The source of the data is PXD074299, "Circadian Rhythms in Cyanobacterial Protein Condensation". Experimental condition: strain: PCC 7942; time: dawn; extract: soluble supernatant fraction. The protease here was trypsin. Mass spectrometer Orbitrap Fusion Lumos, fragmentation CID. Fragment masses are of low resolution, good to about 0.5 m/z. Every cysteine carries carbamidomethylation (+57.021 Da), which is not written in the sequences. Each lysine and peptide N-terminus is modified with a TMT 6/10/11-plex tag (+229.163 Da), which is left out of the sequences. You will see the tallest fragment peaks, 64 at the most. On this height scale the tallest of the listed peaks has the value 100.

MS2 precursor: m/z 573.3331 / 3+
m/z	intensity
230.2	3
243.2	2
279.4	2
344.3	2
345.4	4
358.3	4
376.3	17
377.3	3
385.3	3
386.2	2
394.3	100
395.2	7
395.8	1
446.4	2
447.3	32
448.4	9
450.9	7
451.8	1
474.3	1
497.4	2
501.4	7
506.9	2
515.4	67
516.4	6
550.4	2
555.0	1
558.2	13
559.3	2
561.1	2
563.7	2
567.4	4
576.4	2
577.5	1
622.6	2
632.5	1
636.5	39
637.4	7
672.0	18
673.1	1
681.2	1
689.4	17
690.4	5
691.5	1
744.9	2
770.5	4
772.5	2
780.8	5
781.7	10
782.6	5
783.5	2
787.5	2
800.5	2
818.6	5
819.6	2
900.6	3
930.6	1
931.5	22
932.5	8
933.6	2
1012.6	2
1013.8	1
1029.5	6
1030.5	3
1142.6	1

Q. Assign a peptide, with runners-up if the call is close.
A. RQASDIEIEAK (confidence 99%)

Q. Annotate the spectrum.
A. 376.3 = y1; 447.3 = y2; 689.4 = y4; 345.4 = y4²⁺; 818.6 = y5; 931.5 = y6; 787.5 = b5; 394.3 = b5²⁺; 900.6 = b6; 450.9 = b6²⁺; 1029.5 = b7; 515.4 = b7²⁺; 1142.6 = b8; 636.5 = b9²⁺; 672.0 = b10²⁺; 385.3 = b5-H2O²⁺; 377.3 = y1+i; 448.4 = y2+i; 690.4 = y4+i; 819.6 = y5+i; 932.5 = y6+i; 1030.5 = b7+i

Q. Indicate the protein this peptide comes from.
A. ATP-dependent Clp protease proteolytic subunit 3 (clpP3, Q9L4P3), residues 135 to 145.